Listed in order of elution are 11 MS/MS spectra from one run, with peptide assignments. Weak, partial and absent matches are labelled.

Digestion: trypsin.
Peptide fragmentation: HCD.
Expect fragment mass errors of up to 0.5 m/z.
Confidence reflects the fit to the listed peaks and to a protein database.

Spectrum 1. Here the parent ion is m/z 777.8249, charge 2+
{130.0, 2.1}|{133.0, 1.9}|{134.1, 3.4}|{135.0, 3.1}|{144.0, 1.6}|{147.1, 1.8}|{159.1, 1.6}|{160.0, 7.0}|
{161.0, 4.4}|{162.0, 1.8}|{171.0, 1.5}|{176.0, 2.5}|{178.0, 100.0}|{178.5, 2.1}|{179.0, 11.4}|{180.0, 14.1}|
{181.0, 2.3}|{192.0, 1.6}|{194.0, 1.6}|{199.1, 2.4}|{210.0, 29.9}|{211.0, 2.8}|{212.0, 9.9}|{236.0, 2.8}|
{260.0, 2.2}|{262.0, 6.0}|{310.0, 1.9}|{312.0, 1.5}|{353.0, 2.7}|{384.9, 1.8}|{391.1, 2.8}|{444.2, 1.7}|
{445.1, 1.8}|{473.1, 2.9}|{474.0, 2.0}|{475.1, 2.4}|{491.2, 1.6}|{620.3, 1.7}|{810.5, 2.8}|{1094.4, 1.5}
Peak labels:
y1 +K 147.1
y5 620.3
b3 +C[+57.0215]ET 391.1
y1-NH3 130.0
a2 262.0
Putative peptide: C[+57.0215]ETAENTEEC[+57.0215]IAK, fairly confident
Formula: C60H99N17O27S2
Theoretical neutral mass: 1553.6338 Da
Observed mass: 1553.635 Da

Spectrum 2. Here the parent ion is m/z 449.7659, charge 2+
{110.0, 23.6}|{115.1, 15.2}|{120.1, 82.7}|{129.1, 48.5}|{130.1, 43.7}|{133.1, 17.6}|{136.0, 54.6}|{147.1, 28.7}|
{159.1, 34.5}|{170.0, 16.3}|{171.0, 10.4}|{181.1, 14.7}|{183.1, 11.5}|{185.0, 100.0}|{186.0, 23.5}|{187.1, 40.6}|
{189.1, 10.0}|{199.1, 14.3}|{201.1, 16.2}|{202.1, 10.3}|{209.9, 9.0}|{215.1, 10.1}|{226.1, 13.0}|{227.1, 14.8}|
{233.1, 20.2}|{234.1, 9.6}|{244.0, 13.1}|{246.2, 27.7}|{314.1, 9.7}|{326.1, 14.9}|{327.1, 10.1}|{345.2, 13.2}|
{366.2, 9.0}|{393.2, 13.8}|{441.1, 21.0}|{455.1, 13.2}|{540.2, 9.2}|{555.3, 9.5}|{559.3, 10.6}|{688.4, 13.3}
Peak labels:
y1 +K 147.1
y2 +V 246.2
y3 +V 345.2
y5 +N[+0.9840]V 559.3
y6 +E 688.4
y7++ +P 393.2
b4 455.1
y1-H2O 129.1
a2 183.1
Putative peptide: LPEN[+0.9840]VVVK, confident
Formula: C41H71N9O13
Theoretical neutral mass: 897.5171 Da
Observed mass: 897.517 Da

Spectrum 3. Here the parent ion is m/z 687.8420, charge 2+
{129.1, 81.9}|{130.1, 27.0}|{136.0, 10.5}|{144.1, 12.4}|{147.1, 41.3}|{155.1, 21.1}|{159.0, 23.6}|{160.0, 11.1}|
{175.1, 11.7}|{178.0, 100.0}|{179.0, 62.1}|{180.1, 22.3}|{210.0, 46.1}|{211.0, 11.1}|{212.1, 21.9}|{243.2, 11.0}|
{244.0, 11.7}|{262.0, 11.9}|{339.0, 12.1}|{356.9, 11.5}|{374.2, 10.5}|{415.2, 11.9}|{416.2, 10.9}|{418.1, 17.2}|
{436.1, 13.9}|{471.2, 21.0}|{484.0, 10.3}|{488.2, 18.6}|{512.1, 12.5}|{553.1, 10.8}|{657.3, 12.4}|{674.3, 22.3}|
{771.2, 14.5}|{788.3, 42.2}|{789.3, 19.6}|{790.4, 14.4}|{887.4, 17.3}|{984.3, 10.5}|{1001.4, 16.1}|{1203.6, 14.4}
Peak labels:
y1 +K 147.1
y5 674.3
y6 +N 788.3
y10 1203.6
y1-H2O 129.1
y2-NH3 243.2
y5-NH3 657.3
a1 144.1
b3 or y3 374.2
y4-NH3 or b4-NH3 471.2
b4 or y4 488.2
b7 or y7 887.4
b8 or y8 1001.4
immonium W 159.0
y6 13C 789.3
Putative peptide: [+43.0058]-KDSNVNWNNLK, fairly confident
Formula: C58H91N19O20
Theoretical neutral mass: 1373.6688 Da
Observed mass: 1373.669 Da

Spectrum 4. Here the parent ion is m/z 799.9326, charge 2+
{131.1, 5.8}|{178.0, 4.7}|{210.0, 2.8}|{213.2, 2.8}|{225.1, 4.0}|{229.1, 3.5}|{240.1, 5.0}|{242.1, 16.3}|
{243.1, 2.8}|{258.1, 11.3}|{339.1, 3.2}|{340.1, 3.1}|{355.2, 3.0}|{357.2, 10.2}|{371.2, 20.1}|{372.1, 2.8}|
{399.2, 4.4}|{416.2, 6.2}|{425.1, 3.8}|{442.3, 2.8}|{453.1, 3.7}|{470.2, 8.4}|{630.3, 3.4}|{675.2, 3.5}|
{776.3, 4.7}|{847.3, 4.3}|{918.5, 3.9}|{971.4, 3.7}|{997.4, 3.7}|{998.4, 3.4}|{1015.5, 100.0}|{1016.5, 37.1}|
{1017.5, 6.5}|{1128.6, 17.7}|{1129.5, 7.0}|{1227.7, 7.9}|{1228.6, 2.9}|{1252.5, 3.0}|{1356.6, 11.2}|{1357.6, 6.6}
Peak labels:
y4 416.2
y7 +TAS 675.2
y8 +T 776.3
y9 +A 847.3
y10 +A 918.5
y11 +P 1015.5
y12 +L 1128.6
y13 +V 1227.7
y14 +E 1356.6
b2 +IQ 242.1
b3 +E 371.2
b4 +V 470.2
y4-NH3 399.2
y11-H2O 997.4
b2-NH3 225.1
b4-NH3 453.1
a4 442.3
b3 13C 372.1
y11 13C 1016.5
y12 13C 1129.5
y13 13C 1228.6
y14 13C 1357.6
Putative peptide: IQEVLPAATTASPGSR picked at isotope +1, confident
Formula: C68H116N20O24
Theoretical neutral mass: 1596.8471 Da
Observed mass: 1597.851 Da (M+1 peak)

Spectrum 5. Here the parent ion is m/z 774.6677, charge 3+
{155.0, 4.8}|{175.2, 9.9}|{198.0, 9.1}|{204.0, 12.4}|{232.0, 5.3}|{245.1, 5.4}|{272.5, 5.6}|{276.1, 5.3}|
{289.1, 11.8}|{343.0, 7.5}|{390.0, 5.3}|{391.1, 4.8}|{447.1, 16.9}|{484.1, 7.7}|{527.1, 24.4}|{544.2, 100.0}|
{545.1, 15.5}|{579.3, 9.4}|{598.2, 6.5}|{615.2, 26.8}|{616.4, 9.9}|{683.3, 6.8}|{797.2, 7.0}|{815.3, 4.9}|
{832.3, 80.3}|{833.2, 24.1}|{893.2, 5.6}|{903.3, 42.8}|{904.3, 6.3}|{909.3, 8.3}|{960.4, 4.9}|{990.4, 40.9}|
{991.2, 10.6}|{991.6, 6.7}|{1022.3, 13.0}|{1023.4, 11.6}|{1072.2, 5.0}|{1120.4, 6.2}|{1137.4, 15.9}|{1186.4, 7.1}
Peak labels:
y1 +R 175.2
y4 +GSQ 447.1
y5 +P 544.2
y5++ 272.5
y6 +A 615.2
y8 +GC[+57.0215] 832.3
y9 +A 903.3
y11 +FS 1137.4
b3 +IN[+0.9840]N 343.0
b7 893.2
b8 +E 1022.3
y5-NH3 527.1
y6-NH3 598.2
y8-NH3 815.3
y11-NH3 1120.4
y10 or y17++ 990.4
y5 13C 545.1
y6 13C 616.4
y8 13C 833.2
y9 13C 904.3
Putative peptide: IN[+0.9840]NC[+57.0215]KFDEYFSAGC[+57.0215]APGSQR, leaning; alternatively INN[+0.9840]C[+57.0215]KFDEYFSAGC[+57.0215]APGSQR, doubtful
The doubt is over which residue is modified.
Observed mass: 2320.981 Da

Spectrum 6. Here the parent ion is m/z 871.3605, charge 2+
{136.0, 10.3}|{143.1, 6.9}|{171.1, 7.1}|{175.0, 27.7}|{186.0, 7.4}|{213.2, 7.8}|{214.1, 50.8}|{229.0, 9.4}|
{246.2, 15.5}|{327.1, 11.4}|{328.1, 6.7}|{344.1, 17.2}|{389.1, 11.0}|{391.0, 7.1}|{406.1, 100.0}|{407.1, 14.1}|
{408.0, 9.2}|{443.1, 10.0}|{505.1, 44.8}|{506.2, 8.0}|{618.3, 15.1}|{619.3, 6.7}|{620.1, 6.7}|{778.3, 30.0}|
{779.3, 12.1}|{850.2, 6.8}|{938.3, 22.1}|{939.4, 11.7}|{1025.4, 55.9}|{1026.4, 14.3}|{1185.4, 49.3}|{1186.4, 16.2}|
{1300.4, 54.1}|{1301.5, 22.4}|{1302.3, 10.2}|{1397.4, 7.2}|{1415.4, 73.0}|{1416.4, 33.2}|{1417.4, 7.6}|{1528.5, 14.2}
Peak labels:
y1 +R 175.0
y2 +A 246.2
y3 +C[+57.0215] 406.1
y4 +V 505.1
y5 +L 618.3
y6 +C[+57.0215] 778.3
y7 +C[+57.0215] 938.3
y8 +S 1025.4
y9 +C[+57.0215] 1185.4
y10 +D 1300.4
y11 +D 1415.4
y12 +L 1528.5
b2 +[+43.0058]-AV 214.1
b3 +L 327.1
y2-NH3 229.0
y3-NH3 389.1
y11-H2O 1397.4
a2 186.0
y3 13C 407.1
y4 13C 506.2
y5 13C 619.3
y6 13C 779.3
y7 13C 939.4
y8 13C 1026.4
y9 13C 1186.4
y10 13C 1301.5
y11 13C 1416.4
Putative peptide: [+43.0058]-AVLDDC[+57.0215]SC[+57.0215]C[+57.0215]LVC[+57.0215]AR, leaning
Observed mass: 1740.706 Da

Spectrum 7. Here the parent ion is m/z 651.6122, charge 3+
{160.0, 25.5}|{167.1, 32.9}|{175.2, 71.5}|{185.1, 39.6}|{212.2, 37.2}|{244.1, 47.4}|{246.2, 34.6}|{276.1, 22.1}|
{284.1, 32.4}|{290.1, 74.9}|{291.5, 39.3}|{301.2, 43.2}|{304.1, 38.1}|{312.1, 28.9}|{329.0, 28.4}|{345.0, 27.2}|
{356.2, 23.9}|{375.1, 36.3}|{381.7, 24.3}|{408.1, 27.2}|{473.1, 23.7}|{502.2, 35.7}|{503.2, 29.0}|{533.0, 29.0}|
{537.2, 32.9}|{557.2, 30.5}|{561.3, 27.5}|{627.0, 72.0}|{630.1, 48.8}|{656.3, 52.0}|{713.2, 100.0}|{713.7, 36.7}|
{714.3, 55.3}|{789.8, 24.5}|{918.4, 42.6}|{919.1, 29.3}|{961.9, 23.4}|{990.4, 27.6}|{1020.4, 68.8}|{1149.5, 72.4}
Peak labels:
y2 +PK 244.1
y3 +G 301.2
y6 +LLE 656.3
y6++ 329.0
y9 +GC[+57.0215]F 1020.4
y10 +E 1149.5
y14++ 789.8
b2 +C[+39.9949]C[+57.0215] 304.1
b3 +A 375.1
b5 +AD 561.3
b9 990.4
a2 276.1
Putative peptide: C[+39.9949]C[+57.0215]AADDKEGC[+57.0215]FLLEGPK, fairly confident
Theoretical neutral mass: 1951.8114 Da
Observed mass: 1951.815 Da

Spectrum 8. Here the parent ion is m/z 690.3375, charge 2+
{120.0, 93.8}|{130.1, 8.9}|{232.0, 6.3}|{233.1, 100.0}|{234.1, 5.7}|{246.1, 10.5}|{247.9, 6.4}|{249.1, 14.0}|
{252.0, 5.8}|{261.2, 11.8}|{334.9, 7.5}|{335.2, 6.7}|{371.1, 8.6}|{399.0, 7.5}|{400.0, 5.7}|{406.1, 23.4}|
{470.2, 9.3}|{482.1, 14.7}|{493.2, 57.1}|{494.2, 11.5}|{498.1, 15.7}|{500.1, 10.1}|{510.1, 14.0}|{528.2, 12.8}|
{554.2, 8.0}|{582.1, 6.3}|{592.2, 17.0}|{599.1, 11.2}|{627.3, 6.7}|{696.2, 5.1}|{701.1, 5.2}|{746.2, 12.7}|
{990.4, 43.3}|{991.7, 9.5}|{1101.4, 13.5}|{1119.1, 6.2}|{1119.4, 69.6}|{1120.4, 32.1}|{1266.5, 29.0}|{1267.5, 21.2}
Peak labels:
y2 +VK 246.1
y3 +C[+57.0215] 406.1
y4 +S 493.2
y5 +V 592.2
y9 990.4
y10 +E 1119.4
y11 +F 1266.5
b2 +IF 261.2
y1-NH3 130.1
y10-H2O 1101.4
b4-NH3 470.2
a2 233.1
immonium F 120.0
y4 13C 494.2
y10 13C 1120.4
y11 13C 1267.5
Putative peptide: IFEN[-17.0265]GPFVSC[+57.0215]VK, leaning
Observed mass: 1378.660 Da

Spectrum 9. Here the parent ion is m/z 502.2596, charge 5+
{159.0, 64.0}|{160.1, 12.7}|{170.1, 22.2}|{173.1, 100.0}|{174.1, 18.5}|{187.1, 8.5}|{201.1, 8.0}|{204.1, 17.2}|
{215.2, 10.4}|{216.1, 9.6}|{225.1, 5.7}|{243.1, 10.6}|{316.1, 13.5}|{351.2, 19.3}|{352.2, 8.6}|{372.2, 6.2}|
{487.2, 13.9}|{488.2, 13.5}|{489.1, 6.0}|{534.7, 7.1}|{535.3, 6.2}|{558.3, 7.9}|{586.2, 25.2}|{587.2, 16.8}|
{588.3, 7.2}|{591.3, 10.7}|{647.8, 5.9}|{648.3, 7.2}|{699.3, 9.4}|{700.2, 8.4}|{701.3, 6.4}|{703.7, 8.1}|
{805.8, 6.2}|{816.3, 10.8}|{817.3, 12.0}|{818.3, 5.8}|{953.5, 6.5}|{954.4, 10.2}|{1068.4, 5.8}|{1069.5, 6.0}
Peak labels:
y2 +GK 204.1
y3 +F 351.2
y4 +H 488.2
y7 +AQE 816.3
y8 +H 953.5
y11++ +LLN 647.8
b2 +TV 201.1
y2-NH3 187.1
b10-NH3 1068.4
a2 173.1
immonium W 159.0
y4 13C 489.1
Putative peptide: TVGGKEDVIWELLNHAQEHFGK, fairly confident
Formula: C113H171N31O34
Theoretical neutral mass: 2506.2605 Da
Observed mass: 2506.262 Da

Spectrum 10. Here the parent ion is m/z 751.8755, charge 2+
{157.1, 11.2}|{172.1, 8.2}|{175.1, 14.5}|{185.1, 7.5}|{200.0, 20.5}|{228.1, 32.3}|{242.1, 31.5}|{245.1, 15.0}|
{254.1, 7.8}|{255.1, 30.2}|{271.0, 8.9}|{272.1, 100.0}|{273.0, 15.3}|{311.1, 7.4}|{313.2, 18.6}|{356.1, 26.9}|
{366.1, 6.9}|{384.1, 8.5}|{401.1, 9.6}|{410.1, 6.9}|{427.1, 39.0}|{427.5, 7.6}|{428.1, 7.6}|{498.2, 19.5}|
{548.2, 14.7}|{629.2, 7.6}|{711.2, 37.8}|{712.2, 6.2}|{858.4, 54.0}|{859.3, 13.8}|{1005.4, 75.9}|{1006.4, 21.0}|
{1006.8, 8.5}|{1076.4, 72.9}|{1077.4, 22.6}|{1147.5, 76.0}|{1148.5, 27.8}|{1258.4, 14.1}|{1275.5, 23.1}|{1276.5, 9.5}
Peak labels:
y1 +R 175.1
y2 +P 272.1
y3 +E 401.1
y4 +F 548.2
y5 +Y 711.2
y6 +F 858.4
y7 +F 1005.4
y8 +A 1076.4
y9 +A 1147.5
y10 +Q 1275.5
b2 +[+43.0058]-AI 228.1
b3 +Q 356.1
b4 +A 427.1
b5 +A 498.2
y1-H2O 157.1
y2-H2O 254.1
y3-NH3 384.1
y10-H2O++ 629.2
b4-NH3 410.1
a2 200.0
y5 13C 712.2
y6 13C 859.3
y7 13C 1006.4
y8 13C 1077.4
y9 13C 1148.5
y10 13C 1276.5
Putative peptide: [+43.0058]-AIQAAFFYFEPR, fairly confident
Formula: C73H99N17O18
Theoretical neutral mass: 1501.7354 Da
Observed mass: 1501.736 Da

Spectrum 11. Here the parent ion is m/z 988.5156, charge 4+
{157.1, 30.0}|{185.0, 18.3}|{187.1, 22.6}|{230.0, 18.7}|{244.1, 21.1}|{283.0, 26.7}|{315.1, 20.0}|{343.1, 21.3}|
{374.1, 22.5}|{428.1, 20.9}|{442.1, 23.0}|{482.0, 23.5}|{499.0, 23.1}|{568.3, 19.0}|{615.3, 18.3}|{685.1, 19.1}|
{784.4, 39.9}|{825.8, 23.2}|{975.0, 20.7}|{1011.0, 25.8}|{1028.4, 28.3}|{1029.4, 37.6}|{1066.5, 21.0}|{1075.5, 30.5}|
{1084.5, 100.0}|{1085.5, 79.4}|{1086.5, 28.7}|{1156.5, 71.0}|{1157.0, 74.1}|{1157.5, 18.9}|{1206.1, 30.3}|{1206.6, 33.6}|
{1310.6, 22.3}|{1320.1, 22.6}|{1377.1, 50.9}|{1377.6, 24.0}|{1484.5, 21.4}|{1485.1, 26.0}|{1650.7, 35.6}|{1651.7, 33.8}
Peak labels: none made
Putative peptide: not identified
Observed mass: 3950.033 Da